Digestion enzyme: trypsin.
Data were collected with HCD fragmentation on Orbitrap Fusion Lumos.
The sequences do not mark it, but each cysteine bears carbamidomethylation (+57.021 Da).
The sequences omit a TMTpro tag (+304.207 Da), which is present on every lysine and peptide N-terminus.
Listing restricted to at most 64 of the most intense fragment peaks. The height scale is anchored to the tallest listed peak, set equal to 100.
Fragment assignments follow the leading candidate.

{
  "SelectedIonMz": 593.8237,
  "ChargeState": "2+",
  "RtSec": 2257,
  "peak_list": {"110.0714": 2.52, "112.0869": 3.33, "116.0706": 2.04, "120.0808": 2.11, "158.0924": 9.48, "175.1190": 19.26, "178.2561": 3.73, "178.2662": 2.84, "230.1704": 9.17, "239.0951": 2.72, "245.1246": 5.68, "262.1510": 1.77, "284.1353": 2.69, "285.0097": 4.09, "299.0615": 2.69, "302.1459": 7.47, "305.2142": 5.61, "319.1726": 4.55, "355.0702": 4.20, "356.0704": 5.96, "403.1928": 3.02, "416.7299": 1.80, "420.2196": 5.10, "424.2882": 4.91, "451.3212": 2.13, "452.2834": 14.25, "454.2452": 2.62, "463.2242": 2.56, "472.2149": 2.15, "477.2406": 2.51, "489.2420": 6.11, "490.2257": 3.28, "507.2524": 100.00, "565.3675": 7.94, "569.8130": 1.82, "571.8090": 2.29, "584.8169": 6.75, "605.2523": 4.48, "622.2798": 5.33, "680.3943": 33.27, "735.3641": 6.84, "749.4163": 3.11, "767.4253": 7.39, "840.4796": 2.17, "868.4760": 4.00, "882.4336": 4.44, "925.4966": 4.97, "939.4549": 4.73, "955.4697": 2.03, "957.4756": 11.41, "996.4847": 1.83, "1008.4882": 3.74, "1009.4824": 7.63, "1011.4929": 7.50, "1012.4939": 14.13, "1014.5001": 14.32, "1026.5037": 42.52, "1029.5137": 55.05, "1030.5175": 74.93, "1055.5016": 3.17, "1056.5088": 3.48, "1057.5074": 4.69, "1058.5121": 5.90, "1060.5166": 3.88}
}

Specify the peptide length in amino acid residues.
It has 8 residues.

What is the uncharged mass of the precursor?
A neutral mass of 1185.633 Da follows from (m/z − 1.00728) × 2.

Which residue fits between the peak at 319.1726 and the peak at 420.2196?
For a gap of 101.0470, the match is threonine (T), with residue mass 101.0477.

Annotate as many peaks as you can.
y5 507.2524, b3 680.3943, y1 175.1190, b1 452.2834, y1-NH3 158.0924, b2 565.3675, y3-NH3 302.1459, b4 767.4253, y7 735.3641, precursor-H2O 2+ 584.8169, y5-H2O 489.2420, y2-NH3 245.1246, intact tag 305.2142, y6 622.2798, y4 420.2196, b6 925.4966, a1 424.2882, y3 319.1726, y6-NH3 605.2523, b5 868.4760, imm R-NH3 112.0869, y5-NH3 490.2257, b4-H2O 749.4163, y4-NH3 403.1928, a5 840.4796, imm F 120.0808, y2 262.1510

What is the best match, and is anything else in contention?
FLDSTGSR (0.99)

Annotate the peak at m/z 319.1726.
m/z 319.1726, ion y3, the last 3 residues (GSR), charge 1+.

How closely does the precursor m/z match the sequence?
Against the calculated m/z of 593.8230, the error is +1.2 ppm.